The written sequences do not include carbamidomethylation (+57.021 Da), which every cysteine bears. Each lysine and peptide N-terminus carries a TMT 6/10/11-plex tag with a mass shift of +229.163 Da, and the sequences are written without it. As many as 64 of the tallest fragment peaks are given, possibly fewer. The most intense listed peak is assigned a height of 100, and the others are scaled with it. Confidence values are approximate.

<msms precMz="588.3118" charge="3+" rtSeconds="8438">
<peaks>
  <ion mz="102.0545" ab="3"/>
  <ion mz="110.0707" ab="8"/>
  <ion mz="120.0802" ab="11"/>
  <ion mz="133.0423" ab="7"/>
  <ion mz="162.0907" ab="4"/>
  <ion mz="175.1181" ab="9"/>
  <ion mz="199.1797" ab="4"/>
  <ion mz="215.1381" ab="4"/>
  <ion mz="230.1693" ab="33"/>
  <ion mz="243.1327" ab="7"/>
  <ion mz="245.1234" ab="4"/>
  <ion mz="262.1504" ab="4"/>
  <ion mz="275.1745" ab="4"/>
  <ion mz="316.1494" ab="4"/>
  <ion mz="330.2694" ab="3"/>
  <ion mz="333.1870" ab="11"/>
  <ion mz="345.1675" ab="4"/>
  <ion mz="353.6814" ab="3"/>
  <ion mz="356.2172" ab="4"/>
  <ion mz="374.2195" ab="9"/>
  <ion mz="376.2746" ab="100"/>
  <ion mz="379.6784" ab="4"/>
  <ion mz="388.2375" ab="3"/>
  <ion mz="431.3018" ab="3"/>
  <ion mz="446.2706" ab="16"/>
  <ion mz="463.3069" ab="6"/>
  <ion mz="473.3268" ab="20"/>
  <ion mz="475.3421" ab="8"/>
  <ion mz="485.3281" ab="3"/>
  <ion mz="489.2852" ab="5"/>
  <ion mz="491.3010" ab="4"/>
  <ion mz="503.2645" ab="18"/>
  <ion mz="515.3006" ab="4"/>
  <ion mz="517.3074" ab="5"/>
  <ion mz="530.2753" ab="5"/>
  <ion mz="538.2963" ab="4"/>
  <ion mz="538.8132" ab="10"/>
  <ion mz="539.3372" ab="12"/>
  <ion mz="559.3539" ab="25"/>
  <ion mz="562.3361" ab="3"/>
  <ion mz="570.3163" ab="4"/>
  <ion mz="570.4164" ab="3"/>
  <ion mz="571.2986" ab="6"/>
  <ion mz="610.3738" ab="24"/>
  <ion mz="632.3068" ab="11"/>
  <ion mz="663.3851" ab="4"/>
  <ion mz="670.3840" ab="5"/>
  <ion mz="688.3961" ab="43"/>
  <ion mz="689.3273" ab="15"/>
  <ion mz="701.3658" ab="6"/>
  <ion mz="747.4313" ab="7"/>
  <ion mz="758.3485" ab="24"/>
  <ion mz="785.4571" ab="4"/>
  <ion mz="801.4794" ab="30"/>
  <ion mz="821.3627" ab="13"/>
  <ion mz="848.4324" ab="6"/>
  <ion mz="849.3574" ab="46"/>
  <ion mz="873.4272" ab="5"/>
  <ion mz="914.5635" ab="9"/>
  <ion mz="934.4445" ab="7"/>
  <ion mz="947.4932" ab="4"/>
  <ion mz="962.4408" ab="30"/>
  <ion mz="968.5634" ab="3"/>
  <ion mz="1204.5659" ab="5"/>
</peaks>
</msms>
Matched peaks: 175.1181 y1 | 262.1504 y2 | 333.1870 y3 | 446.2706 y4 | 559.3539 y5 | 688.3961 y6 | 801.4794 y7 | 914.5635 y8 | 388.2375 b2 | 503.2645 b3 | 632.3068 b4 | 689.3273 b5 | 849.3574 b6 | 962.4408 b7 | 1204.5659 b9 | 245.1234 y2-NH3 | 670.3840 y6-H2O | 821.3627 a6 | 934.4445 a7 | 356.2172 int LIE | 102.0545 immonium E | 133.0423 immonium C(cam) | 230.1693 intact tag
Proposed sequence: GTDEGCLIEILASR, probability 0.99
Modifications: only the fixed ones | Elemental formula: C71[13C]4H128N19[15N]O26S | Calculated mass: 1761.9134 Da | Precursor mass error: +0.1 ppm | Matched intensity: 49% | Bonds covered: 12 of 13 | Species: Felis catus | Neutral mass: 1761.914 Da | Specificity: one end was not made by the enzyme

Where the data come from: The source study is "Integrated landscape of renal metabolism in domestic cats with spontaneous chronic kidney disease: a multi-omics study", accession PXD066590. Sample source (organism): Felis catus. Experimental condition: material: kidney cortex. The digesting enzyme was trypsin. The spectra were recorded on Orbitrap Fusion Lumos.